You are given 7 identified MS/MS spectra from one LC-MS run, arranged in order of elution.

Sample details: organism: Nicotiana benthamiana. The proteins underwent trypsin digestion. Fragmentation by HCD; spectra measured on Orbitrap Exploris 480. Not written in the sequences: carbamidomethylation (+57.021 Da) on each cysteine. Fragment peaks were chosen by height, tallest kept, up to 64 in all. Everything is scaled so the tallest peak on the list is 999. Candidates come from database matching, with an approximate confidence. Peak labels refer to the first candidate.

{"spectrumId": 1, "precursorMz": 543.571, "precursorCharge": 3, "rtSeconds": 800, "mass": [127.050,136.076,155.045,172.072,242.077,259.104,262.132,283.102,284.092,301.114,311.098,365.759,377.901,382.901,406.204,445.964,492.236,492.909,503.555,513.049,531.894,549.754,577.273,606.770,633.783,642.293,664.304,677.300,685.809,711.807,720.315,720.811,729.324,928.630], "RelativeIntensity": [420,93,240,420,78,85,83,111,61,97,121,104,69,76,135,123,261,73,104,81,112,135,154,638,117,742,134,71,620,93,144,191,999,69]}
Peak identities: y4 at 406.204, y6 at 577.273, y7 at 664.304, y9++ at 492.236, y10++ at 549.754, y11++ at 606.770, y12++ at 642.293, y13++ at 685.809, y14++ at 729.324, b2 at 172.072, b3 at 259.104, y12-NH3++ at 633.783, y13-NH3++ at 677.300, y14-H2O++ at 720.315, y14-NH3++ at 720.811, b2-NH3 at 155.045, b3-NH3 at 242.077, int AND at 301.114, immonium Y at 136.076
Putative IDs: {"GNSSANDRYSGNSSGR": 0.99}
Chemical formula: C61H97N25O28; Calculated mass: 1627.6935 Da; Bonds covered: 9 of 15; Measured neutral mass: 1627.691 Da; Stretches of unproven order: G1-N2, R8-Y9, G11-N12, S13-R16

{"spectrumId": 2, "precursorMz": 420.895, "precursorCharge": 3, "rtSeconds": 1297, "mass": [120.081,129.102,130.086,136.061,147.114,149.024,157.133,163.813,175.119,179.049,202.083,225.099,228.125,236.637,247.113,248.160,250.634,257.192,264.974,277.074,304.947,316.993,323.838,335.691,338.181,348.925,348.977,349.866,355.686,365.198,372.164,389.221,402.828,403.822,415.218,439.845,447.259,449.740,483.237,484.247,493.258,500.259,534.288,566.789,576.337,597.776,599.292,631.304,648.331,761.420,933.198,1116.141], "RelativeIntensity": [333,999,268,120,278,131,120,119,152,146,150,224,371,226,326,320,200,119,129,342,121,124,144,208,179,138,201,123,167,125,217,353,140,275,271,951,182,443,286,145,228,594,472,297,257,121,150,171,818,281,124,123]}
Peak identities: y1 at 147.114, y2 at 248.160, y4 at 447.259, y5 at 534.288, y6 at 648.331, y7 at 761.420, y8++ at 449.740, y9++ at 493.258, y10++ at 566.789, b4 at 500.259, b4++ at 250.634, y1-H2O at 129.102, y1-NH3 at 130.086, y6-NH3 at 631.304, y9-H2O++ at 484.247, b4-NH3 at 483.237, b6-NH3++ at 355.686, precursor-NH3+++ at 415.218, int NS at 202.083, int SH at 225.099, int SHL at 338.181, int FSH at 372.164, immonium F at 120.081
Putative IDs: {"KFSHLNSAQTK": 0.99}
Chemical formula: C55H89N17O17; Calculated mass: 1259.6622 Da; Bonds covered: 9 of 10; Measured neutral mass: 1259.663 Da; Stretches of unproven order: A8-Q9

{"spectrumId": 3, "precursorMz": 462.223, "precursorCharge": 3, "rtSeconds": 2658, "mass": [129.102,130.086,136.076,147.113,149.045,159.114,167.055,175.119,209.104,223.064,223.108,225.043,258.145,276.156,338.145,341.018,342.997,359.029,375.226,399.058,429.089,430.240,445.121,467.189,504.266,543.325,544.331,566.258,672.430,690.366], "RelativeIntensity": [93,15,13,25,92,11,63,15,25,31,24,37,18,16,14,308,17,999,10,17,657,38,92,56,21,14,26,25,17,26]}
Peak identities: y1 at 147.113, y2 at 276.156, y3 at 375.226, y4 at 504.266, y6 at 690.366, b2 at 209.104, b3 at 338.145, b4 at 467.189, b5 at 566.258, y1-H2O at 129.102, y1-NH3 at 130.086, y2-H2O at 258.145
Putative IDs: {"HAEEVESVEVEK": 0.90}
Chemical formula: C58H93N15O24; Calculated mass: 1383.6518 Da; Bonds covered: 9 of 11; Measured neutral mass: 1383.647 Da; Stretches of unproven order: H1-A2, S7-V8

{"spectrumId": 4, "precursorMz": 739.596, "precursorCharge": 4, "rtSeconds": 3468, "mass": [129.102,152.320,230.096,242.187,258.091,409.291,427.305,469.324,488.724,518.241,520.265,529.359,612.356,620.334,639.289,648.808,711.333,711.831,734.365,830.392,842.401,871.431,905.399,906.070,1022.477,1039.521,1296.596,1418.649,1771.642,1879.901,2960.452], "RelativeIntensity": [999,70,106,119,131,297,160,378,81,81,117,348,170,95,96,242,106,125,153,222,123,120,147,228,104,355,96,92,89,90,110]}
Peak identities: y6 at 620.334, y7 at 734.365, y8 at 871.431, y10 at 1039.521, y10++ at 520.265, y12 at 1296.596, y12++ at 648.808, y17++ at 842.401, y25+++ at 905.399, b2 at 242.187, b8 at 1022.477, b15++ at 830.392, y1-H2O at 129.102, y14-NH3++ at 711.333, y14-NH3++ 13C at 711.831
Putative IDs: {"LKEECYAQLHSASAAPCPAHNGIESSK": 0.90}
Chemical formula: C124H195N37O43S2; Calculated mass: 2954.3651 Da; Bonds covered: 8 of 26; Measured neutral mass: 2954.355 Da; Stretches of unproven order: L1-K2, E3-Q8, L9-H10, S11-A15, P16-C17, P18-A19, G22-K27

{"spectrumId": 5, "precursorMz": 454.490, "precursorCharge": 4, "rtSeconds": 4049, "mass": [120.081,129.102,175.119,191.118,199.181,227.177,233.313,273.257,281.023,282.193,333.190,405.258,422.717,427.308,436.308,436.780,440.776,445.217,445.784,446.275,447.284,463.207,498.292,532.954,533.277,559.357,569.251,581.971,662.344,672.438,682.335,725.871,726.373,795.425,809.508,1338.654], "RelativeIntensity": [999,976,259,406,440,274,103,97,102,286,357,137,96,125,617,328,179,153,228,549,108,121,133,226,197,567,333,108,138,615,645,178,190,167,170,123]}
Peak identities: y1 at 175.119, y3 at 333.190, y4 at 446.275, y5 at 559.357, y6 at 672.438, y7 at 809.508, y7++ at 405.258, y8++ at 440.776, y9++ at 498.292, y14+++ at 532.954, y15+++ at 581.971, y13-H2O++ at 725.871, y13-NH3++ at 726.373, a2 at 191.118, int LL-CO at 199.181, int LL at 227.177, int FKEQ at 533.277, immonium F at 120.081
Putative IDs: {"AFKEQESDAHLLIASR": 0.99}
Chemical formula: C79H127N23O26; Calculated mass: 1813.9323 Da; Bonds covered: 10 of 15; Measured neutral mass: 1813.931 Da; Stretches of unproven order: K3-S7, A14-S15

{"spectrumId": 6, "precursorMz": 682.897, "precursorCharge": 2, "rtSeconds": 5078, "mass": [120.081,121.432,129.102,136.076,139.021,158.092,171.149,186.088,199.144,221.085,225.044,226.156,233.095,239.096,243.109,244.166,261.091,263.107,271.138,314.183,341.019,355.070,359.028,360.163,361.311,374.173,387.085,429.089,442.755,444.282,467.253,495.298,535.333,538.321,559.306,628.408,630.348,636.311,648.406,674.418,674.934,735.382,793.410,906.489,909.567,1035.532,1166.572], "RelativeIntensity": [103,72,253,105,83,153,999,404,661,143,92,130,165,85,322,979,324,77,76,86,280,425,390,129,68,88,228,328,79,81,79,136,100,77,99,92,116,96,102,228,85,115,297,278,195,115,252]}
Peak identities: y2 at 244.166, y6 at 628.408, b2 at 186.088, b3 at 243.109, y1-H2O at 129.102, y2-H2O at 226.156, a2 at 158.092
Putative IDs: {"NAGVNPAIAVTIPK": 0.90}
Chemical formula: C61H105N17O18; Calculated mass: 1363.7823 Da; Bonds covered: 4 of 13; Measured neutral mass: 1363.779 Da; Stretches of unproven order: N1-A2, V4-I8, A9-I12, P13-K14

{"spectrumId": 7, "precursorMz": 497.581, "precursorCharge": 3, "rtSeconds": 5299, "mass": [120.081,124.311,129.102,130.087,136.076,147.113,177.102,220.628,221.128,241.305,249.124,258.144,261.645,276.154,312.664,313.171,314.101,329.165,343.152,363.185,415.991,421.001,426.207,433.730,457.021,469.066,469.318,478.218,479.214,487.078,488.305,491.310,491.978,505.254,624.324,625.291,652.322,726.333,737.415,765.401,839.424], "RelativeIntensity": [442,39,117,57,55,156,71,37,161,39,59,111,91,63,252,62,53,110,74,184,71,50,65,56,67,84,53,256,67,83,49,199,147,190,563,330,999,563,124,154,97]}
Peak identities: y1 at 147.113, y2 at 276.154, y3 at 363.185, y4 at 478.218, y5 at 625.291, y6 at 726.333, y7 at 839.424, b5 at 505.254, b6 at 652.322, b7 at 765.401, b8++ at 433.730, y1-H2O at 129.102, y1-NH3 at 130.087, y2-H2O at 258.144, a6 at 624.324, a7 at 737.415, int TF-CO at 221.128, int TF at 249.124, immonium F at 120.081
Putative IDs: {"SRGFGFITFDSEK": 0.99}
Chemical formula: C68H99N17O21; Calculated mass: 1489.7201 Da; Bonds covered: 8 of 12; Measured neutral mass: 1489.721 Da; Stretches of unproven order: S1-G5